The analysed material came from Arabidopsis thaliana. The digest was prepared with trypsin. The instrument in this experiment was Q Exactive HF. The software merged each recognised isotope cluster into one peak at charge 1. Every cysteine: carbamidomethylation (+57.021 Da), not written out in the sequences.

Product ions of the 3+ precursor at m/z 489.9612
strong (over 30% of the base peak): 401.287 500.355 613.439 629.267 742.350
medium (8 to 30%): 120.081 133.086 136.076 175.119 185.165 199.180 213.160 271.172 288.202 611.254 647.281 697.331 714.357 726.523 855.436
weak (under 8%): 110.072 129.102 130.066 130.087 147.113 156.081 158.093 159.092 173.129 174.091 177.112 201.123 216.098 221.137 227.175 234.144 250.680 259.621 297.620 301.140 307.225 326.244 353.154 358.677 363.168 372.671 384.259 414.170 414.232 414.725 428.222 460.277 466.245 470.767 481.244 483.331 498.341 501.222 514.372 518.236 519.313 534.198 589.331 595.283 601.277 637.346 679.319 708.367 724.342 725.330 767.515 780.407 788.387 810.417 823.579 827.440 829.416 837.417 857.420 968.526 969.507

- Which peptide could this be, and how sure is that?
  FEHSQLLLVLLR
Certainty: 99%

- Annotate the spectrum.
  110.072 [imm. H], 120.081 [imm. F], 158.093 [y1-NH3], 175.119 [y1], 185.165 [int. LV-CO], 199.180 [int. LL-CO], 213.160 [int. LV], 216.098 [int. SQ], 227.175 [int. LL], 250.680 [y4 2+], 288.202 [y2], 307.225 [y5 2+], 326.244 [int. LLV], 353.154 [int. HSQ], 363.168 [b6-NH3 2+], 384.259 [y3-NH3], 401.287 [y3], 428.222 [b7 2+], 483.331 [y4-NH3], 500.355 [y4], 611.254 [b5-H2O], 613.439 [y5], 629.267 [b5], 714.357 [a6], 724.342 [b6-H2O], 725.330 [b6-NH3], 726.523 [y6], 742.350 [b6], 827.440 [a7], 837.417 [b7-H2O], 855.436 [b7], 968.526 [b8]

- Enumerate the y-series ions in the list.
  y1, y2, y3, y4, y5 and y6.

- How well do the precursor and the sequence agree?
  Taking 489.9609 as the calculated m/z, the error equals +0.6 ppm.